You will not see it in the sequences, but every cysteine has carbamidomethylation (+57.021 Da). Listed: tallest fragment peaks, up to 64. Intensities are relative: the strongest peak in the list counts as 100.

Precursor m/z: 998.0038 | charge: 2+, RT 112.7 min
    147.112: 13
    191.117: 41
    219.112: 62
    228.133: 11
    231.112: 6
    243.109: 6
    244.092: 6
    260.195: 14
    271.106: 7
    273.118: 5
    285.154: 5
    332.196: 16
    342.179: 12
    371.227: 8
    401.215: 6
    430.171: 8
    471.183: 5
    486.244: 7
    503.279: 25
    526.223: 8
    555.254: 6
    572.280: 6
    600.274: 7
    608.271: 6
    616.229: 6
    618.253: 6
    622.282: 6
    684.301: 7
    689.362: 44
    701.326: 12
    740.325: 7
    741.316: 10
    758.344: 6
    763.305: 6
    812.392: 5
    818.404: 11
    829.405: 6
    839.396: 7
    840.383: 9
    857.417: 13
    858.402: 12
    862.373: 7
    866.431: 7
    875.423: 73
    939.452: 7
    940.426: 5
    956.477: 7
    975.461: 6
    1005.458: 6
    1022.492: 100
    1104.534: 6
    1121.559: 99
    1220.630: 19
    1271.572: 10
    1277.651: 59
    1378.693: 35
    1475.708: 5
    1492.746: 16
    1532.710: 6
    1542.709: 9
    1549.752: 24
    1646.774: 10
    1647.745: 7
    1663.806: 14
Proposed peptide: AFLNGNTGVVFGEWNEIK (secure, 99%)
Error: +1.6 ppm
Backbone bonds with an ion: 14 of 17
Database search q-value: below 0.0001
Protein: 2,3,4,5-tetrahydropyridine-2,6-dicarboxylate N-acetyltransferase (dapH, A0ABM5LW00)
Protein positions: 41-58
Order not shown by the fragments: A1-F2, G5-N6, N15-E16
Assignments: 147.112 [y1], 191.117 [a2], 219.112 [b2], 228.133 [internal LN], 244.092 [internal NE], 260.195 [y2], 273.118 [internal GNT], 285.154 [internal LNG], 332.196 [b3], 371.227 [y3-H2O], 430.171 [internal EWN], 503.279 [y4], 600.274 [b6-NH3], 689.362 [y5], 701.326 [b7-NH3], 758.344 [b8-NH3], 818.404 [y6], 857.417 [b9-NH3], 858.402 [y7-NH3], 875.423 [y7], 956.477 [b10-NH3], 1005.458 [y8-NH3], 1022.492 [y8], 1104.534 [y9-NH3], 1121.559 [y9], 1220.630 [y10], 1277.651 [y11], 1378.693 [y12], 1475.708 [b14-NH3], 1549.752 [y14], 1646.774 [y15-NH3], 1663.806 [y15]

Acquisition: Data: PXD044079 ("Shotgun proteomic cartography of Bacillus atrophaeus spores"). The sample is from Bacillus atrophaeus ATCC 9372. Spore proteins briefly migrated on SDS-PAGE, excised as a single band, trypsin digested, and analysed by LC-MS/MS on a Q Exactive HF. Recorded for this sample: strain: ATCC 9372; material: spores; extract: SDS-PAGE single band, trypsin digest. Digestion was done with trypsin. These spectra were measured on Q Exactive HF.